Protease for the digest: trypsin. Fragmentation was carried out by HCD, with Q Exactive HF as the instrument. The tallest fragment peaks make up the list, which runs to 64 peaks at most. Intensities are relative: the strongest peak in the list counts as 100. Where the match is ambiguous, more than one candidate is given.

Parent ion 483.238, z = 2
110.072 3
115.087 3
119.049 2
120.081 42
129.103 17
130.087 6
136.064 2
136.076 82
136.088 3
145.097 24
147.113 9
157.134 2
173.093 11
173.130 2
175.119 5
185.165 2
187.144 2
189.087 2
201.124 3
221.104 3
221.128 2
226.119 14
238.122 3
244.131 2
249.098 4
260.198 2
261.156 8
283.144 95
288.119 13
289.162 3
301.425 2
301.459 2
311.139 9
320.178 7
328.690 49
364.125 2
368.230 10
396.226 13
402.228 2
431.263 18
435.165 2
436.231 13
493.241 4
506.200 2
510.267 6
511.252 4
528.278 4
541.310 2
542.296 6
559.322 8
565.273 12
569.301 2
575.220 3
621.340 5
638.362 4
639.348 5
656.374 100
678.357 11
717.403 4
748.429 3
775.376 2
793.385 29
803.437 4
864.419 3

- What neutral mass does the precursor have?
  Mass (neutral) 964.461 Da, computed as (m/z − 1.00728) × 2.

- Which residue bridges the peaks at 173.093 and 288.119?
  Delta = 115.026; match: aspartate (D) (residue mass 115.027).

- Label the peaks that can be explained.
  m/z 175.119: y1
m/z 289.162: y3
m/z 436.231: y4
m/z 565.273: y5
m/z 678.357: y6
m/z 793.385: y7
m/z 864.419: y8
m/z 173.093: b2
m/z 288.119: b3
m/z 775.376: y7-18
m/z 145.097: a2
m/z 120.081: Imm-F

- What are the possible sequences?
  TADLEFGGR
Confidence: very strong, 99%
Likely also present: YFPQGINK [z=2] - y1 147.113, y2 261.156, b2 311.139, y4 431.263, y5 559.322, y6 656.374, y7 803.437